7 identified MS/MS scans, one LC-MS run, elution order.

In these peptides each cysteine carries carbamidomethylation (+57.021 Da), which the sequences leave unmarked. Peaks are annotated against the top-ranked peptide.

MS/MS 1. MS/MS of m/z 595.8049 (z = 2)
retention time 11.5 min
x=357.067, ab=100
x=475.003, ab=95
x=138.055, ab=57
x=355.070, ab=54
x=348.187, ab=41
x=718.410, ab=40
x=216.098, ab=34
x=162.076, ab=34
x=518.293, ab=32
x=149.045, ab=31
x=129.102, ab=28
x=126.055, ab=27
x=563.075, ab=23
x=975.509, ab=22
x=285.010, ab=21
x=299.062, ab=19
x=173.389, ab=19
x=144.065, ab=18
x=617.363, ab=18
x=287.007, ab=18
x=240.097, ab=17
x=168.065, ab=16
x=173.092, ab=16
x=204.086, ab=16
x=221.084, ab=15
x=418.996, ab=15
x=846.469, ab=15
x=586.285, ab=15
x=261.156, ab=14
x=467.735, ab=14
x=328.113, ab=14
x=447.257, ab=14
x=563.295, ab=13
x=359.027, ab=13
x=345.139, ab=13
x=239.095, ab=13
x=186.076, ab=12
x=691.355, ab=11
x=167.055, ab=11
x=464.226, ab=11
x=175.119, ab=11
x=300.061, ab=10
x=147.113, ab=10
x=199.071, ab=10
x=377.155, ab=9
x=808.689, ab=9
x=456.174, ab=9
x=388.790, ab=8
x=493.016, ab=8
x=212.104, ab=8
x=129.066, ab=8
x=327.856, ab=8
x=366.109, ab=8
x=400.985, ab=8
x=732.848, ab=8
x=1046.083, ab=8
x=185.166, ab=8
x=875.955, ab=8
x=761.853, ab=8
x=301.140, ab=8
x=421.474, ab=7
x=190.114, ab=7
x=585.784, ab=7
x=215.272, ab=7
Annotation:
y1-H2O+ 129.102
y1+ 147.113
b2-NH3+ 199.071
b2+ 216.098
y3+ 261.156
b3-NH3+ 328.113
b3+ 345.139
y4+ 348.187
y5+ 447.257
b4-NH3+ 456.174
y6+ 518.293
y7+ 617.363
y8+ 718.410
y9+ 846.469
y10+ 975.509
ID: TNEQTVAVSGGK, 0.99
Formula: C48H83N15O20
Precursor error: +1.1 ppm
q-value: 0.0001
Order taken from the database: T1-N2

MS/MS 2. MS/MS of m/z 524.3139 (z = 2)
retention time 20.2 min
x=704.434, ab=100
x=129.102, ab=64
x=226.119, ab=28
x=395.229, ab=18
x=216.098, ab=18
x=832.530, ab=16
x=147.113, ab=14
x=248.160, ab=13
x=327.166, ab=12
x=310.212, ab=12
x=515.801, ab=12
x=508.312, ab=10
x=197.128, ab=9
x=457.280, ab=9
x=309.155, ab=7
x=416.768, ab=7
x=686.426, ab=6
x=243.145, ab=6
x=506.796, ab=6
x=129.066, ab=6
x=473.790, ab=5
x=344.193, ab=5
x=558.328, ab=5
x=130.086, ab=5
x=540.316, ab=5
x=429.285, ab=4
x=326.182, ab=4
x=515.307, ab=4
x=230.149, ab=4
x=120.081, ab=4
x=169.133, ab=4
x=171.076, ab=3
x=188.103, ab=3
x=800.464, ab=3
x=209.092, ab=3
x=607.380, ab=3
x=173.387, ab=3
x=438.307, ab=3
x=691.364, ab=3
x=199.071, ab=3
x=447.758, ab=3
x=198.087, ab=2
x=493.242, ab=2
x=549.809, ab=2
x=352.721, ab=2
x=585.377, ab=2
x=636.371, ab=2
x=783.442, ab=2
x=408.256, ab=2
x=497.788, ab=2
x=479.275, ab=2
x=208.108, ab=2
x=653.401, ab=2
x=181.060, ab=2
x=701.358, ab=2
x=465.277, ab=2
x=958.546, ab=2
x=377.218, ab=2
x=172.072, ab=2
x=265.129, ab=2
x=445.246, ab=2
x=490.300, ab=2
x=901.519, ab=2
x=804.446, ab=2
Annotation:
immonium F 120.081
y1-H2O+ 129.102
y1-NH3+ 130.086
y1+ 147.113
PV-CO internal 169.133
a2+ 188.103
PV internal 197.128
b2-H2O+ 198.087
b2-NH3+ 199.071
b2+ 216.098
y2-H2O+ 230.149
NK internal 243.145
y2+ 248.160
PVI internal 310.212
b3-H2O+ 326.182
b3-NH3+ 327.166
b3+ 344.193
y6++ 352.721
y3-H2O+ 377.218
y3+ 395.229
y7-NH3++ 408.256
y7++ 416.768
KPVI internal 438.307
PVIF internal 457.280
y8-NH3++ 465.277
y8++ 473.790
y4-H2O+ 490.300
y4+ 508.312
precursor-H2O++ 515.307
precursor-NH3++ 515.801
b5+ 540.316
PVIFT internal 558.328
y5+ 607.380
b6-NH3+ 636.371
b6+ 653.401
y6-H2O+ 686.426
y6+ 704.434
b7-NH3+ 783.442
b7+ 800.464
y7+ 832.530
b8+ 901.519
ID: TNKPVIFTK, 0.99
Formula: C49H82N12O13
Precursor error: +0.8 ppm
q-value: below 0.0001
Order taken from the database: none

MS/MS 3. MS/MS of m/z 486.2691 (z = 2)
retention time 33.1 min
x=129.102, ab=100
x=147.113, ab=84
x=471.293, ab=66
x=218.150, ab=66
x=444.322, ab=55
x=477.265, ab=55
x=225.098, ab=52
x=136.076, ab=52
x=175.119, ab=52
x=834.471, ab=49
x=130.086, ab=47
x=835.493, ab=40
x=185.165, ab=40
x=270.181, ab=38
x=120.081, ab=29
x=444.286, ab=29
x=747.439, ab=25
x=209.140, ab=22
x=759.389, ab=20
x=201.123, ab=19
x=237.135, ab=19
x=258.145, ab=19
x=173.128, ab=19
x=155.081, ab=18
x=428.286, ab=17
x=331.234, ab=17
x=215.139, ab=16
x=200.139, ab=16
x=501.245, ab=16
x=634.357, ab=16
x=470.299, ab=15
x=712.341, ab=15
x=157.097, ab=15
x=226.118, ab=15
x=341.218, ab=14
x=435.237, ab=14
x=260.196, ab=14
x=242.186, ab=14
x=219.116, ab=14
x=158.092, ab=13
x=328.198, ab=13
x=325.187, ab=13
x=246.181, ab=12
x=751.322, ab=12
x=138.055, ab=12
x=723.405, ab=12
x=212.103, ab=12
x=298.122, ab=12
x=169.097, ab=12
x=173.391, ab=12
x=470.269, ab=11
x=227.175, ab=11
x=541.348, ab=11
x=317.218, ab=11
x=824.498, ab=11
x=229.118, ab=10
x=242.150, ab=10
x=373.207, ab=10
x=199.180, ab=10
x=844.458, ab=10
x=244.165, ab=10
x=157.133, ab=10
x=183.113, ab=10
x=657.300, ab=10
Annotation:
y1-H2O+ 129.102
y1-NH3+ 130.086
immonium Y 136.076
y1+ 147.113
PGG internal 212.103
b2+ 225.098
y2-H2O+ 242.186
y2+ 260.196
y3+ 317.218
PGGL internal 325.187
y5+ 471.293
precursor-H2O++ 477.265
b4+ 501.245
y6+ 634.357
b7+ 712.341
y7+ 747.439
y8+ 834.471
ID: HSLYPGGLK, 0.99
Formula: C45H70N12O12
Precursor error: +0.0 ppm
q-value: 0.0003
Order taken from the database: P5-G6

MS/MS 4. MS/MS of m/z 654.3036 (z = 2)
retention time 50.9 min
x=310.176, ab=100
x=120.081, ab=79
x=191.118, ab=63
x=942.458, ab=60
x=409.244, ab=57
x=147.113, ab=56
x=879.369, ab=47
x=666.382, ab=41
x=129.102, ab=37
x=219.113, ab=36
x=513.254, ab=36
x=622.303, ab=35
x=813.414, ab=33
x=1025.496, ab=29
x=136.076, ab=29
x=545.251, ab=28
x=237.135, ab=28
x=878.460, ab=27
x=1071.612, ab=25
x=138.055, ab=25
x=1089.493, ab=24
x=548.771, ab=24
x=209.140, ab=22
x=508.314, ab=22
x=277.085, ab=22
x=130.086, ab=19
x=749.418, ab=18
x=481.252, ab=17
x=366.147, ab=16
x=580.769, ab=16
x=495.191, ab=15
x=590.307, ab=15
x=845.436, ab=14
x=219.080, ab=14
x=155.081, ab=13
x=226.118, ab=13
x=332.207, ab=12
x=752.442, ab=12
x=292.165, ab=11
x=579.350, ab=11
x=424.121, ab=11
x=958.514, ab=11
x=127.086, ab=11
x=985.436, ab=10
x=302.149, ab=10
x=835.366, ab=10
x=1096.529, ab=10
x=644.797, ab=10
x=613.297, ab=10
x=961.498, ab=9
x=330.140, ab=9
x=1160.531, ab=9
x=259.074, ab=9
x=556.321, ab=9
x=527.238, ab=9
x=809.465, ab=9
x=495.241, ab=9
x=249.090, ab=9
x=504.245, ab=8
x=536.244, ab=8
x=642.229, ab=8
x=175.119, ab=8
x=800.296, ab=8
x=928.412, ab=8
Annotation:
immonium F 120.081
y1-H2O+ 129.102
y1-NH3+ 130.086
immonium Y 136.076
y1+ 147.113
a2+ 191.118
AM(ox) internal 219.080
b2+ 219.113
M(ox)E-CO internal 249.090
M(ox)E-H2O internal 259.074
M(ox)E internal 277.085
y2-H2O+ 292.165
b3-CH4SO+ 302.149
y2+ 310.176
b3+ 366.147
y3+ 409.244
M(ox)EM(ox) internal 424.121
b4+ 495.191
y4+ 508.314
y9-CH4SO++ 513.254
y9-H2O++ 536.244
y9++ 545.251
y10-CH4SO++ 548.771
y5+ 579.350
y10++ 580.769
precursor-CH4SO++ 622.303
b5+ 642.229
y6+ 666.382
y7-CH4SO+ 749.418
b7+ 800.296
y7+ 813.414
b8-CH4SO+ 835.366
y8-CH4SO+ 878.460
y8+ 942.458
y9-CH4SO+ 1025.496
y9+ 1089.493
y10-CH4SO+ 1096.529
y10+ 1160.531
ID: FAM(ox)EM(ox)SAVVYK, 0.99
Formula: C58H90N12O18S2
Precursor error: -0.8 ppm
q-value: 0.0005
Order taken from the database: none

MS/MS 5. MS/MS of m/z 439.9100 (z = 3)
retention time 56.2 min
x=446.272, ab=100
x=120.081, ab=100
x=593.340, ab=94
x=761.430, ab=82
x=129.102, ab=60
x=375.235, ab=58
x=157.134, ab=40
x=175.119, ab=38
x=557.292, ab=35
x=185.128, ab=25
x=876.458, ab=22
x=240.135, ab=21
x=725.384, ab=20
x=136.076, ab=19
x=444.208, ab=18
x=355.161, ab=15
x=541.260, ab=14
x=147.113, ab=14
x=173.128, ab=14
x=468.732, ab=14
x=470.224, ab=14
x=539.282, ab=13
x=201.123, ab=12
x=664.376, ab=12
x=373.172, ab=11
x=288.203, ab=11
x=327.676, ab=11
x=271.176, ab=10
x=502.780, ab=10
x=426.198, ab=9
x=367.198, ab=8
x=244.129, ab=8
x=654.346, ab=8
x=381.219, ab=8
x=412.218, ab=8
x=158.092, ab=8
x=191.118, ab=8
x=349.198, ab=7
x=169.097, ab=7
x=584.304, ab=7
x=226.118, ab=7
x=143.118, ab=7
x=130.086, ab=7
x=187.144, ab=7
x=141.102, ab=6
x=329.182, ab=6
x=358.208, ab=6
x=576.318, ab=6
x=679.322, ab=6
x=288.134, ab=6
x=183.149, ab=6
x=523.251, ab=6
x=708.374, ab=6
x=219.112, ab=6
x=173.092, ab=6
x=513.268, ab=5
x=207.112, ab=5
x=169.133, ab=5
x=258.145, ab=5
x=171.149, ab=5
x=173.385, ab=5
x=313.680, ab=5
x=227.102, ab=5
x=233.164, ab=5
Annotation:
immonium F 120.081
PA-CO internal 141.102
a2+ 157.134
y1-NH3+ 158.092
PA internal 169.097
SI-CO internal 173.128
y1+ 175.119
b2+ 185.128
AF-CO internal 191.118
SI internal 201.123
AF internal 219.112
EK-H2O internal 240.135
KD internal 244.129
EK internal 258.145
y2-NH3+ 271.176
y2+ 288.203
b6++ 327.676
AEK internal 329.182
EKD-H2O internal 355.161
y3-NH3+ 358.208
EKD internal 373.172
y3+ 375.235
y7++ 381.219
KDPA internal 412.218
AEKD internal 444.208
y4+ 446.272
EKDP internal 470.224
y9++ 502.780
b5-H2O+ 539.282
b5+ 557.292
y5-NH3+ 576.318
y5+ 593.340
b6+ 654.346
y6+ 664.376
b7+ 725.384
y7+ 761.430
y8+ 876.458
ID: LAEKDPAFASIR, 0.99
Formula: C59H96N16O18
Precursor error: -0.5 ppm
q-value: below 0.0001
Order taken from the database: L1-A2

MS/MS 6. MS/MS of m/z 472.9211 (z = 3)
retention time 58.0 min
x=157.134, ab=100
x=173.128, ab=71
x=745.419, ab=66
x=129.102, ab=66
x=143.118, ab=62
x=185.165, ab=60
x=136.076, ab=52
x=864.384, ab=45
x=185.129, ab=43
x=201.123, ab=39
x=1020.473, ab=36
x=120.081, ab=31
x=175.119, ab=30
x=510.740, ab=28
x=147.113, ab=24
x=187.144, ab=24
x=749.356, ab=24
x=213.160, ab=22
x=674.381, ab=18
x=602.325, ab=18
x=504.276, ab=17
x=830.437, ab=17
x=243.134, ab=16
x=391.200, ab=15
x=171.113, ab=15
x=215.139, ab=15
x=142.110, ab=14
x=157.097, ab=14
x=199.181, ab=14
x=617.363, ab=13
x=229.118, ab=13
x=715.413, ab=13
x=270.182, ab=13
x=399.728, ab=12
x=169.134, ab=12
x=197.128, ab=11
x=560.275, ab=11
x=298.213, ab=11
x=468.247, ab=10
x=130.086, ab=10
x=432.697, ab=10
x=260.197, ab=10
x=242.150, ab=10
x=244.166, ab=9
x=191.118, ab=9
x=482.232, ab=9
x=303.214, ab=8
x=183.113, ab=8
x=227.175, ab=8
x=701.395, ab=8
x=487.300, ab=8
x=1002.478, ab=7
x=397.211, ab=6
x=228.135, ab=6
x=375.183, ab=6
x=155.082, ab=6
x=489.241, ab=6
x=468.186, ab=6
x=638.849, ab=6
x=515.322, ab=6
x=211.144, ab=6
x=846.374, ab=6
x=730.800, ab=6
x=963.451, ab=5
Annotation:
y1-H2O+ 129.102
y1-NH3+ 130.086
immonium Y 136.076
y1+ 147.113
a2+ 157.134
b2+ 185.129
LVG internal 270.182
b3+ 298.213
y7++ 375.183
y3+ 397.211
y8++ 432.697
y4+ 468.247
y9++ 482.232
y10++ 510.740
y11++ 560.275
y7+ 749.356
y8-H2O+ 846.374
y8+ 864.384
y9+ 963.451
y10+ 1020.473
ID: AILVGVDGSHASYK, 0.99
Formula: C63H101N17O20
Precursor error: +0.4 ppm
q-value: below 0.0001
Order taken from the database: A1-I2, G8-H10, S12-Y13

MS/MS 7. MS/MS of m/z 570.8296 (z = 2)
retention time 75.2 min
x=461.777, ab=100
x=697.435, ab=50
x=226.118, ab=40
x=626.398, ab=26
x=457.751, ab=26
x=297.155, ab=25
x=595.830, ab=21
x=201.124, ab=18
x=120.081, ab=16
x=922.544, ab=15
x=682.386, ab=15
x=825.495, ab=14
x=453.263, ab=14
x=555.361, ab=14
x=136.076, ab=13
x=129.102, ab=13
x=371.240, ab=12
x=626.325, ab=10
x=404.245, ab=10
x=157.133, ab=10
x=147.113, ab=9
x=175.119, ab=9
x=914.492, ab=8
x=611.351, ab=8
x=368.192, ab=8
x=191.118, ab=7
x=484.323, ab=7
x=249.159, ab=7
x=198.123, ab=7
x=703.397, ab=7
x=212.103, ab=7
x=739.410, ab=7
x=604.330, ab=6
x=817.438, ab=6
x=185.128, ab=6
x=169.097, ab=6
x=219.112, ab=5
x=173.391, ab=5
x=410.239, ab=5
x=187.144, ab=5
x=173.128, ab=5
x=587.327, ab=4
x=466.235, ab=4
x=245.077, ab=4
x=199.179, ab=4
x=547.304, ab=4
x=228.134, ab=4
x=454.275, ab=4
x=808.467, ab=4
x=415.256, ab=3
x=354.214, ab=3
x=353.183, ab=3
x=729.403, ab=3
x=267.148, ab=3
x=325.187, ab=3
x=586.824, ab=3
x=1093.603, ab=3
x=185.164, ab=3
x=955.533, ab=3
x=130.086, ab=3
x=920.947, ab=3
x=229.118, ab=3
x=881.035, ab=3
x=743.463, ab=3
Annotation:
immonium F 120.081
AL-CO internal 157.133
AP internal 169.097
y1+ 175.119
AL internal 185.128
a2+ 191.118
PQ-CO internal 198.123
b2+ 219.112
PQ internal 226.118
APQ internal 297.155
y3-NH3+ 354.214
APQA internal 368.192
y3+ 371.240
y9-NH3++ 453.263
y9++ 461.777
y4+ 484.323
y5+ 555.361
y6+ 626.398
y7+ 697.435
y8-NH3+ 808.467
y8+ 825.495
y9+ 922.544
ID: FAPQAAALPVR, 0.99
Formula: C53H85N15O13
Precursor error: -0.4 ppm
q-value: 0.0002
Order taken from the database: F1-A2, P9-V10

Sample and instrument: Conditions of this sample: organism: human gut microbiota; material: fecal microbes (stool). The sample was digested using trypsin. Acquisition: HCD on Orbitrap Fusion.